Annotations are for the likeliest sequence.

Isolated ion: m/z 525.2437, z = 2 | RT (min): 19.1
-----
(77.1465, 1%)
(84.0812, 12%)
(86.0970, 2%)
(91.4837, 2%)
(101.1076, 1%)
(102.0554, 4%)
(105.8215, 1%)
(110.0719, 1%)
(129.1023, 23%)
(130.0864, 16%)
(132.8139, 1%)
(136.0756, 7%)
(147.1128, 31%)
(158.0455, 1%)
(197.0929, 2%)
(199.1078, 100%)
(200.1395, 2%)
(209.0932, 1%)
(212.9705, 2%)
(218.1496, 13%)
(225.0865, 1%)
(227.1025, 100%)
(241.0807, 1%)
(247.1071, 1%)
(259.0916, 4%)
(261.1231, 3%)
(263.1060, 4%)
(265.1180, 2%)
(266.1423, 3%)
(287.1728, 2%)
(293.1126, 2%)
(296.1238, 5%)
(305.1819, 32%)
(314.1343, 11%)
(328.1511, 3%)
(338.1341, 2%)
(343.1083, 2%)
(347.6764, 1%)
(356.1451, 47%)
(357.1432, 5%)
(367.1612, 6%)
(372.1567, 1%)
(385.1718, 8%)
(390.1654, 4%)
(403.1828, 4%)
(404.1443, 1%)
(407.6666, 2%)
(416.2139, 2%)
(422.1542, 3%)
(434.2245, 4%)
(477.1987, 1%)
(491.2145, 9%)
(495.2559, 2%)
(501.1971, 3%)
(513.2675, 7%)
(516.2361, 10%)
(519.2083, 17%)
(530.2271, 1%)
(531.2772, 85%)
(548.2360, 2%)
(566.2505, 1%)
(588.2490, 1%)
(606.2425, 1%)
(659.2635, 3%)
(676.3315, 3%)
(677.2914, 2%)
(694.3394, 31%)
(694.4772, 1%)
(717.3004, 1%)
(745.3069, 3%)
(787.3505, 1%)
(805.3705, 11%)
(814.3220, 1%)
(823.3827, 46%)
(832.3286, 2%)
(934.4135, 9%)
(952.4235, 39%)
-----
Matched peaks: 147.11 -> y1 +K | 218.15 -> y2 +A | 305.18 -> y3 +S | 434.22 -> y4 +E | 531.28 -> y5 +P | 266.14 -> y5²⁺ | 694.34 -> y6 +Y | 347.68 -> y6²⁺ | 823.38 -> y7 +E | 952.42 -> y8 +E | 227.10 -> b2 +PE | 356.15 -> b3 +E | 519.21 -> b4 +Y | 745.31 -> b6 +PE | 832.33 -> b7 +S | 129.10 -> y1-H2O | 130.09 -> y1-NH3 | 200.14 -> y2-H2O | 287.17 -> y3-H2O | 416.21 -> y4-H2O | 513.27 -> y5-H2O | 676.33 -> y6-H2O | 805.37 -> y7-H2O | 934.41 -> y8-H2O | 209.09 -> b2-H2O | 338.13 -> b3-H2O | 501.20 -> b4-H2O | 814.32 -> b7-H2O | 199.11 -> a2 | 328.15 -> a3 | 491.21 -> a4 | 516.24 -> precursor-H2O²⁺ | 241.08 -> int. EE-H2O | 259.09 -> int. EE | 261.12 -> int. YP | 265.12 -> int. EY-CO | 293.11 -> int. EY | 296.12 -> int. PES-H2O | 314.13 -> int. PES | 372.16 -> int. EYP-H2O | 385.17 -> int. PESA | 390.17 -> int. EYP | 404.14 -> int. EEY-H2O | 422.15 -> int. EEY | 477.20 -> int. YPES | 84.08 -> Imm-K-NH3 | 101.11 -> Imm-K | 102.06 -> Imm-E | 136.08 -> Imm-Y
First choice: PEEYPESAK 99%
Modifications: none
Bonds covered: 8 of 8
From protein: N(G),N(G)-dimethylarginine dimethylaminohydrolase 1 (DDAH1, P56965)
Order taken from the database: none

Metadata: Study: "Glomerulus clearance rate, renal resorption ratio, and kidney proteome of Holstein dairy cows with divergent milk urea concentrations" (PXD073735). The sample is from Bos taurus. Experimental condition: strain: German Holstein; material: kidney cortex and medulla; medium: total mixed ration, 15% crude protein. Enzyme: trypsin. Run on Q Exactive HF.